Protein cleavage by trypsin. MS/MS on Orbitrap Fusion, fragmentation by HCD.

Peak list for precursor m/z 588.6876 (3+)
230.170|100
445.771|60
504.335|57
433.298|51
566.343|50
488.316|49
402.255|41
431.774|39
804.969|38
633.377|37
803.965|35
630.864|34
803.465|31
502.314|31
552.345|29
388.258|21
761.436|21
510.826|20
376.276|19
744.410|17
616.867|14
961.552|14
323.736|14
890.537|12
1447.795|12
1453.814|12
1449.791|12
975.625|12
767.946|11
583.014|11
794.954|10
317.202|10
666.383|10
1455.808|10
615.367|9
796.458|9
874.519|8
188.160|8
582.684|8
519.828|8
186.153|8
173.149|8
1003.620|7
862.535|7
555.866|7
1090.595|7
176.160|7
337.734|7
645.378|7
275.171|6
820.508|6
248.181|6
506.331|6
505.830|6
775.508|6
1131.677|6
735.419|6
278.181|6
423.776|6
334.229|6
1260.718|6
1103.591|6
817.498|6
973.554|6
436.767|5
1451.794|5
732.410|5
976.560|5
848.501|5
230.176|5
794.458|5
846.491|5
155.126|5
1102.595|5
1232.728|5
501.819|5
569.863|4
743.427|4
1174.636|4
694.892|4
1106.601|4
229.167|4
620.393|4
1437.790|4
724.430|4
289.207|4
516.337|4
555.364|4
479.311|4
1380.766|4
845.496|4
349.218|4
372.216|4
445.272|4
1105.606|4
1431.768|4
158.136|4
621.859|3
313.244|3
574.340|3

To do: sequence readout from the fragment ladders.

The precursor at m/z 588.6876 with charge 3+ has a neutral mass of 1763.041 Da.

y series, C-terminal end first, starting from the mass of water plus a proton (19.018):
y1 376.276: +357.258 = K(+229.16)
y2 433.298: +57.022 = G
y3 504.335: +71.037 = A
y4 633.377: +129.042 = E
y5 761.436: +128.059 = Q
y6 874.519: +113.083 = L/I
y7 961.552: +87.033 = S
y8 1090.595: +129.043 = E
From the last y ion up to MH+: 673.45 = a gap that could be K(+229.16) + S, after taking off the terminal +229.16

Here is the b series, read from the N-terminus and starting from a proton (1.007):
b1 317.202: +316.195 = S with the terminal +229.16
b? 890.537: +573.335 = a stretch that the mass alone does not identify
b? 1003.620: +113.083 = L/I
b? 1131.677: +128.057 = Q
b? 1260.718: +129.041 = E
Going from the last b ion to the whole peptide (MH+ minus water): 485.32 = a gap that could be K(+229.16) + Q

b 317.202 plus y 1090.595 differs from the neutral mass plus two protons by 357.26 = K(+229.16)

The matched peptide is [TMT6plex]-SK[TMT6plex]ESLQEAGK[TMT6plex], calculated mass 1763.040 Da. These steps cannot tell L from I.

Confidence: confident, 99%
Peaks accounted for: 230.17 [cleaved tag], 445.77 [b4^2], 504.34 [y3], 433.30 [y2], 566.34 [b6^2], 402.26 [b3^2], 633.38 [y4], 630.86 [b7^2], 502.31 [b5^2], 761.44 [y5], 376.28 [y1], 744.41 [y5-NH3], 961.55 [y7], 890.54 [b4], 975.63 [a5], 583.01 [p-NH3^3], 317.20 [b1], 666.38 [b8^2], 615.37 [y4-H2O], 874.52 [y6], 582.68 [p-H2O^3], 1003.62 [b5], 862.54 [a4], 1090.60 [y8], 337.73 [b2^2], 775.51 [a3], 1131.68 [b6], 1260.72 [b7], 436.77 [b4-H2O^2], 1232.73 [a7], 743.43 [y5-H2O], 694.89 [b9^2], 724.43 [y9^2], 289.21 [a1], 372.22 [y5-H2O^2], 621.86 [b7-H2O^2], 574.34 [int K[TMT6plex]ES]